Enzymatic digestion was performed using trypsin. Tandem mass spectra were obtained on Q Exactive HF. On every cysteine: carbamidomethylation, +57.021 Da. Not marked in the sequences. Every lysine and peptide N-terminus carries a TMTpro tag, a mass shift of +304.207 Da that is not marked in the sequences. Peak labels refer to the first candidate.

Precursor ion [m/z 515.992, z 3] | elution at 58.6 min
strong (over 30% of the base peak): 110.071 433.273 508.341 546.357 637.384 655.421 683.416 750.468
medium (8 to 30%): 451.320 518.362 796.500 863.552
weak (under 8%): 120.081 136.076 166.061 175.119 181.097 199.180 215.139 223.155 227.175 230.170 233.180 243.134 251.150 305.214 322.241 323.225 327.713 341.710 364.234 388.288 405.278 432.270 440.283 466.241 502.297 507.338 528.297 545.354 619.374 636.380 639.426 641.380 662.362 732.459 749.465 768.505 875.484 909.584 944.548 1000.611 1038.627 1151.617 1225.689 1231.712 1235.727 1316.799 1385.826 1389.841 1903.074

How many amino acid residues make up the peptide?
Peptide length = 8 residues.

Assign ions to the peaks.
451.320 -> y(1) +K | 508.341 -> y(2) +G | 637.384 -> y(3) +E | 750.468 -> y(4) +L | 863.552 -> y(5) +I | 1000.611 -> y(6) +H | 433.273 -> b(1) +Q | 546.357 -> b(2) +I | 683.416 -> b(3) +H | 796.500 -> b(4) +I | 909.584 -> b(5) +L | 1038.627 -> b(6) +E | 619.374 -> y(3)-H2O | 732.459 -> y(4)-H2O | 405.278 -> a(1) | 518.362 -> a(2) | 655.421 -> a(3) | 768.505 -> a(4) | 199.180 -> int(IL-CO) | 215.139 -> int(LE-CO) | 223.155 -> int(IH-CO) | 227.175 -> int(IL) | 243.134 -> int(LE) | 251.150 -> int(IH) | 364.234 -> int(IHI) | 110.071 -> imm H | 305.214 -> intact tag

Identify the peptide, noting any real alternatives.
QIHILEGK [0.99]

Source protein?
Golgin subfamily A member 4 (Golga4, Q5U4E6), residues 1720 to 1727.

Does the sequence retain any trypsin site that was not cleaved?
Missed sites: 0.